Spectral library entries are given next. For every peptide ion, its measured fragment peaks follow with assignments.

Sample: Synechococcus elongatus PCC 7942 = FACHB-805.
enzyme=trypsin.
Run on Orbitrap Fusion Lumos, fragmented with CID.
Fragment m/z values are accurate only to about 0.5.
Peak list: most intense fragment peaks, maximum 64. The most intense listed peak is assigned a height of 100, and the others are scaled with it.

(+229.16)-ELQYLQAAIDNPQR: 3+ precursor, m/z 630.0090
382.58 4.5
383.45 2.0
400.46 11.9 <y3+>
401.50 2.3 <y3+ isotope>
438.37 2.4
439.23 17.4
442.85 1.7
497.65 3.4
498.53 2.7
502.50 1.5
503.28 16.6
507.15 4.7
508.34 4.2
514.46 26.9 <y4+>
515.44 7.5 <y4+ isotope>
516.44 1.7
528.51 1.6
530.35 2.1
538.11 9.6
538.82 100.0
542.83 2.6
543.51 1.7
563.64 1.8
573.98 45.3 <b8++>
574.69 37.8
578.63 2.1
585.56 2.4
586.52 1.5
600.49 6.6 <b3+>
601.48 3.1 <b3+ isotope>
603.48 1.6
611.41 2.8 <y5-H2O+>
612.43 6.0 <y5-NH3+>
613.42 3.4
614.56 2.2
618.46 1.6
619.13 1.9
724.49 1.7
725.48 2.4 <y6-NH3+>
742.51 23.1 <y6+>
743.48 9.5 <y6+ isotope>
744.79 5.6
745.67 4.1
763.56 15.5 <b4+>
764.53 5.5 <b4+ isotope>
765.56 1.5
796.55 2.1 <y7-NH3+>
803.42 2.5
813.50 12.9 <y7+>
814.49 6.2 <y7+ isotope>
815.54 1.6
857.79 1.7
876.63 6.9 <b5+>
877.62 3.1 <b5+ isotope>
884.56 7.3 <y8+>
885.56 3.5 <y8+ isotope>
986.63 1.5
1004.66 3.8 <b6+>
1005.64 2.1 <b6+ isotope>
1012.61 3.2 <y9+>
1013.61 1.6 <y9+ isotope>
1075.68 1.8 <b7+>
1146.73 2.5 <b8+>
1147.73 1.6 <b8+ isotope>
Match probability: 99%

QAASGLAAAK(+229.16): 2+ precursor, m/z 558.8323
376.29 28.4 <y1+>
377.24 5.1 <y1+ isotope>
379.21 4.5
398.20 4.1 <b5-NH3+>
410.23 5.9
411.28 4.4
447.36 30.8 <y2+>
448.31 5.8 <y2+ isotope>
457.42 5.0
458.37 5.9
459.40 7.1
468.98 4.3
471.29 5.5
483.28 6.0
487.38 4.0
500.43 4.1
509.39 4.0
510.36 5.2 <b6-H2O+>
511.32 6.2 <b6-NH3+>
512.31 4.0
514.35 7.7
515.34 9.1
518.39 30.2 <y3+>
519.43 7.3 <y3+ isotope>
522.48 5.0
524.33 3.9
525.68 4.3
526.56 6.4
527.46 6.2
528.37 14.5 <b6+>
529.42 6.0 <b6+ isotope>
530.37 8.5
531.28 11.7
535.67 8.2
536.65 12.1
537.37 6.9
538.28 8.9
539.26 12.0
540.26 18.9
541.31 40.1
542.46 16.5
543.29 6.0
544.04 7.3
546.37 9.5
547.30 8.7
548.64 21.5
549.95 100.0 <prec-H2O++>
550.94 8.4
581.23 4.7
582.33 14.0 <b7-NH3+>
589.42 26.4 <y4+>
590.44 6.7 <y4+ isotope>
599.42 7.1 <b7+>
652.43 4.2 <b8-H2O+>
653.35 7.5 <b8-NH3+>
670.38 9.3 <b8+>
702.58 5.3 <y5+>
723.47 4.6 <b9-H2O+>
724.37 5.1 <b9-NH3+>
741.44 11.3 <b9+>
752.30 6.8
753.11 6.9
759.52 8.5 <y6+>
846.51 6.0 <y7+>
Match probability: 99%